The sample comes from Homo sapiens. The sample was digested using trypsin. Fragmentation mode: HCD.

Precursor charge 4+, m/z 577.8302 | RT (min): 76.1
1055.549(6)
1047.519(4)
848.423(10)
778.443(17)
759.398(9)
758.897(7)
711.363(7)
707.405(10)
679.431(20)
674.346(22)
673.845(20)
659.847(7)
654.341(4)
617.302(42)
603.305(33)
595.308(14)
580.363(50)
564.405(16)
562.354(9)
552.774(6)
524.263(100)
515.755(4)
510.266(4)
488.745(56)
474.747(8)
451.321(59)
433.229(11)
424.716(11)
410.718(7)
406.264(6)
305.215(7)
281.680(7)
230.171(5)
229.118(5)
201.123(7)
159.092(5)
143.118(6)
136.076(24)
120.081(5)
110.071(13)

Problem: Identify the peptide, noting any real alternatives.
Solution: [TMTpro]-YGEGHQAWIIGIVEK[TMTpro] (very high, 99%)

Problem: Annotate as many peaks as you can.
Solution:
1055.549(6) ?
1047.519(4) b_7
848.423(10) b_5
778.443(17) ?
759.398(9) b_11++ isotope
758.897(7) b_11++
711.363(7) b_4
707.405(10) ?
679.431(20) y_3
674.346(22) b_9++ isotope
673.845(20) b_9++
659.847(7) ?
654.341(4) b_3
617.302(42) b_8++
603.305(33) ?
595.308(14) ?
580.363(50) y_2
564.405(16) ?
562.354(9) y_2-H2O
552.774(6) ?
524.263(100) b_7++
515.755(4) b_7-NH3++
510.266(4) ?
488.745(56) b_6++
474.747(8) ?
451.321(59) y_1
433.229(11) ?
424.716(11) b_5++
410.718(7) ?
406.264(6) ?
305.215(7) cleaved tag
281.680(7) y_2-H2O++
230.171(5) ?
229.118(5) internal-VE
201.123(7) internal-VE-CO
159.092(5) imm. W
143.118(6) ?
136.076(24) imm. Y
120.081(5) ?
110.071(13) imm. H

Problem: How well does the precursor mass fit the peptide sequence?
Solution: Since the calculated m/z is 577.8291, the error works out to +1.9 ppm.

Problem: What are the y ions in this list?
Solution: y1, y2 and y3.

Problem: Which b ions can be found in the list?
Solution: b3, b4, b5, b6, b7, b8, b9 and b11.